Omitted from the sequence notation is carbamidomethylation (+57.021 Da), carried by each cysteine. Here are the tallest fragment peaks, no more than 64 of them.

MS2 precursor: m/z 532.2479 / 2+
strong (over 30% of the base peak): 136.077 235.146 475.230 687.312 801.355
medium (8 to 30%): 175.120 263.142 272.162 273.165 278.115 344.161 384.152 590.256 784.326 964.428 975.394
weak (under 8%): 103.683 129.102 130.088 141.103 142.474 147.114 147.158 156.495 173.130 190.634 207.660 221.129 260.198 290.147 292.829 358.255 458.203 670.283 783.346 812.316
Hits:
* VYNPDGQDR (0.99)
PTMs: none | Elemental formula: C44H66N14O17 | Mass error: +7.7 ppm | Intensity explained: 81% | Bonds covered: 7 of 8 | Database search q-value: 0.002 | Observed mass: 1062.481 Da | Peptide ends: one end was not made by the enzyme
Peak identities: y_1 = 175.120, y_2 = 290.147, y_4 = 475.230, y_5 = 590.256, y_6 = 687.312, y_6++ = 344.161, y_7 = 801.355, y_8 = 964.428, b_2 = 263.142, y_4-NH3 = 458.203, y_6-NH3 = 670.283, y_7-H2O = 783.346, y_7-NH3 = 784.326, a_2 = 235.146, int(YN) = 278.115, int(NPDG) = 384.152, Y immonium = 136.077

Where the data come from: Protein cleavage by trypsin. Acquired on Orbitrap Fusion Lumos with HCD.